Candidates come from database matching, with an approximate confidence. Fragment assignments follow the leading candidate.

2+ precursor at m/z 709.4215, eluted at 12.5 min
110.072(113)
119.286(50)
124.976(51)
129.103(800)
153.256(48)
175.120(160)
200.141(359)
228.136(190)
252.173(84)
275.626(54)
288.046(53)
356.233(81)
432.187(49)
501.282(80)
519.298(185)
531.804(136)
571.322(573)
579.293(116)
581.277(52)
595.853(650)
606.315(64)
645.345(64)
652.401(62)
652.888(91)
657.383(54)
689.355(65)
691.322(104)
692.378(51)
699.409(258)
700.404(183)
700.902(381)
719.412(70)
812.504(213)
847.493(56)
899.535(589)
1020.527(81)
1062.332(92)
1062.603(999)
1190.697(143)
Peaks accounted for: 175.120 y1 +R, 571.322 y5, 699.409 y6 +K, 812.504 y7 +L, 899.535 y8 +S, 1062.603 y9 +Y, 531.804 y9++, 1190.697 y10 +K, 595.853 y10++, 652.401 y11++ +L, 228.136 b2 +NL, 356.233 b3 +K, 519.298 b4 +Y, 719.412 b6 +SL, 501.282 b4-H2O, 200.141 a2, 700.404 p-H2O++, 700.902 p-NH3++
Proposed sequence: NLKYSLKPVAER
Confidence in the match: fairly high
Alternatives: nothing close
Chemical formula: C64H108N18O18; Calculated monoisotopic mass: 1416.8089 Da; Mass error: +13.8 ppm; Share of listed intensity explained: 71%; Bond coverage: 8 of 11; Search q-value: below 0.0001; Taxon: Acididesulfobacillus acetoxydans; Precursor neutral mass: 1416.828 Da; Order not shown by the fragments: P8-E11

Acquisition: Species of origin: Acididesulfobacillus acetoxydans. Sample conditions: strain: DSM 29876; material: cells; medium: anoxic basal medium with glycerol and yeast extract; time: mid-exponential phase; treatment: nitrate as electron acceptor (20 mM nitrate). Proteolytic enzyme: trypsin. Fragmentation by HCD; spectra measured on Orbitrap Exploris 480.